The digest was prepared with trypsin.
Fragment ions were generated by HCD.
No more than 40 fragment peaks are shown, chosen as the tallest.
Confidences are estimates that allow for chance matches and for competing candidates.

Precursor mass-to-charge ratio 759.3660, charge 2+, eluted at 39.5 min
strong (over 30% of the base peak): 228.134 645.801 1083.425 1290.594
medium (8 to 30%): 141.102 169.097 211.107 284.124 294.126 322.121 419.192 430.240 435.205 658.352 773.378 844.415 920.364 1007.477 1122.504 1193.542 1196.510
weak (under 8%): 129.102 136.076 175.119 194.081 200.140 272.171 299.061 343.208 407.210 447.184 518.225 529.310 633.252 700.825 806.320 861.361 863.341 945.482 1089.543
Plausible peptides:
1. VQPADYADEVSAPR (prob. 99%)
Mods: none | Monoisotopic mass: 1516.7158 Da | Precursor error: +1.1 ppm | Matched intensity: 68% | Bond coverage: 12 of 13 | Measured neutral mass: 1516.717 Da | Residues the ladder does not order: V1-Q2
Matched peaks:
ion	m/z
y12	1290.594
y12(2+)	645.801
b2	228.134
y10	1122.504
y8	844.415
y9	1007.477
internal-PAD	284.124
b2-NH3	211.107
y7	773.378
y6	658.352
y11	1193.542
internal-PA	169.097
y4	430.240
internal-PA-CO	141.102
y5	529.310
y2	272.171
y3	343.208
y13-H2O(2+)	700.825
internal-PADY	447.184
y1	175.119
internal-PADYA	518.225
Y immonium	136.076
internal-PADYAD	633.252
a2	200.140